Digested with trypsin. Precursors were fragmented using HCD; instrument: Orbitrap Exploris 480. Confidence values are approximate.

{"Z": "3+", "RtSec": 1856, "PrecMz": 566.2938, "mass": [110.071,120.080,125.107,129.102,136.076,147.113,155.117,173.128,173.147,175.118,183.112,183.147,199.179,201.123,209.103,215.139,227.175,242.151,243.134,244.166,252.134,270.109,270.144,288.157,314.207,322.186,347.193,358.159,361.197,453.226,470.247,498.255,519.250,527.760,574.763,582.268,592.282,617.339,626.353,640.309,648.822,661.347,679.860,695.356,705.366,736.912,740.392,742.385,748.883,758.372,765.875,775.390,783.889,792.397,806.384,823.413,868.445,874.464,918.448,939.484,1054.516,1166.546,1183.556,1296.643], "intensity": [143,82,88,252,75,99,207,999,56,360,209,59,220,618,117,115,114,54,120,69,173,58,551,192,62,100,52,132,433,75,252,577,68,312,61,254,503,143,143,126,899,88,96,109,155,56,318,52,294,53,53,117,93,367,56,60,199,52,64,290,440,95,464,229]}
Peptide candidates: {"LSSILEDAQNKHWR": "99%"}
Modified residues: none; Monoisotopic mass: 1695.8693 Da; Precursor error: -5.7 ppm; Explained intensity: 77%; Cleavages seen: 13 of 13; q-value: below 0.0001; Observed mass: 1695.860 Da; Order not fixed by the main ion series: none
Assignments: 110.071 [imm. H] | 173.128 [a2] | 175.118 [y1] | 183.112 [b2-18] | 199.179 [int(IL-28)] | 201.123 [b2] | 215.139 [int(LE-28)] | 227.175 [int(IL)] | 243.134 [int(LE)] | 270.144 [b3-18] | 288.157 [b3] | 314.207 [int(SIL)] | 358.159 [int(LED)] | 361.197 [y2] | 470.247 [y7(2+)] | 498.255 [y3] | 519.250 [y8-17(2+)] | 527.760 [y8(2+)] | 592.282 [y9(2+)] | 626.353 [y4] | 640.309 [y10-17(2+)] | 648.822 [y10(2+)] | 705.366 [y11(2+)] | 740.392 [y5] | 748.883 [y12(2+)] | 783.889 [y13-17(2+)] | 792.397 [y13(2+)] | 868.445 [y6] | 939.484 [y7] | 1054.516 [y8] | 1183.556 [y9] | 1296.643 [y10]